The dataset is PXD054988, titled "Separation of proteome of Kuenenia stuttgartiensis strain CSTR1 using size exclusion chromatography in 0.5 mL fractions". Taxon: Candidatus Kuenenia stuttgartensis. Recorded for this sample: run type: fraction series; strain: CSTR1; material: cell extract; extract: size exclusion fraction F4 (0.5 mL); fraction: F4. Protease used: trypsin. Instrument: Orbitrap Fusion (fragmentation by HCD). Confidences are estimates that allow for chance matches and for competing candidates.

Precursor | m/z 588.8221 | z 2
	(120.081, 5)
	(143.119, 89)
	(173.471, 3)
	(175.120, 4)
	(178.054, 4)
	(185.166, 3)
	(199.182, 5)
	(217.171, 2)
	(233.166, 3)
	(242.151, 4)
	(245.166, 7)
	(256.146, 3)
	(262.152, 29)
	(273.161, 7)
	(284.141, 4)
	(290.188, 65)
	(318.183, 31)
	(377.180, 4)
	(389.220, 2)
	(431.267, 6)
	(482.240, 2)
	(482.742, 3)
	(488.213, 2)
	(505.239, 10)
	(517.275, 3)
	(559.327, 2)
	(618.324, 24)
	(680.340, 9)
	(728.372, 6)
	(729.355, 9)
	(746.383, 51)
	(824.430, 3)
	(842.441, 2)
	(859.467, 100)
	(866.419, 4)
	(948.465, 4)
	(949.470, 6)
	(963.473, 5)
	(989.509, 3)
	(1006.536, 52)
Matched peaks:
ion	m/z
y1	175.120
y2	262.152
y3	377.180
y4	505.239
y5	618.324
y6	746.383
y7	859.467
y8	1006.536
b2	318.183
b3	431.267
b4	559.327
y4-NH3	488.213
y6-H2O	728.372
y6-NH3	729.355
y7-NH3	842.441
y8-NH3	989.509
a1	143.119
a2	290.188
int IQ	242.151
int FIQ	389.220
immonium F	120.081
Leading candidate: [+57.0215]-IFIQLQDSR 85%
Monoisotopic mass: 1175.6299 Da; Precursor error: -0.2 ppm; Backbone bonds with an ion: 8 of 8; Stretches of unproven order: none